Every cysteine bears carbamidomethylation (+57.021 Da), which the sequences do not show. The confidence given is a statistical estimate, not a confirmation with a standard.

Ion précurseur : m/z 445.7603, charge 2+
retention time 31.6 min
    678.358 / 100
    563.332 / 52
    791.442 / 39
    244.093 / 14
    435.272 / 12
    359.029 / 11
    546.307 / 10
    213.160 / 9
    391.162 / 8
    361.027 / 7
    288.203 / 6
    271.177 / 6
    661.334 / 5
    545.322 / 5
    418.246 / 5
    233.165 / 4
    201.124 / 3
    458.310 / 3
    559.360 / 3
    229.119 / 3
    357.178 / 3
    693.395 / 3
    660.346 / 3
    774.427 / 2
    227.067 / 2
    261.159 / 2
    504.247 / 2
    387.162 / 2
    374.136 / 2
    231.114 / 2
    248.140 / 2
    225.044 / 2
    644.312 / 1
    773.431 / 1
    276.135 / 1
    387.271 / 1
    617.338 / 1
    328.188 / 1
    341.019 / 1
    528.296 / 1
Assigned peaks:
201.124  LD-CO internal
213.160  b2
229.119  LD internal
233.165  FL-CO internal
244.093  DQ internal
248.140  QF-CO internal
261.159  FL internal
271.177  y2-NH3
276.135  QF internal
288.203  y2
328.188  b3
357.178  LDQ internal
391.162  DQF internal
418.246  y3-NH3
435.272  y3
504.247  LDQF internal
545.322  y4-H2O
546.307  y4-NH3
563.332  y4
660.346  y5-H2O
661.334  y5-NH3
678.358  y5
773.431  y6-H2O
791.442  y6
Rank 1: VLDQFLR
Estimated confidence: 0.99
Modified residues: none | Elemental formula: C41H67N11O11 | Order not shown by the fragments: L6-R7

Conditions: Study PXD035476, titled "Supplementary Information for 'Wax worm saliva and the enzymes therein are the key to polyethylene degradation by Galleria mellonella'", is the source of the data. Sample origin: Galleria mellonella. Saliva diluted in Tris-Cl/NaCl/DTT/glycerol buffer; tryptic peptides separated on Easy-nLC 1000 with PepMap C18 (15 cm), 60 min gradient; Q Exactive HF, data-dependent top-15 HCD, positive mode; Sequest/Proteome Discoverer search. Conditions of this sample: material: saliva; time: larva; medium: beeswax. Peptides were generated by digestion with trypsin. Tandem mass spectra were obtained on Q Exactive HF.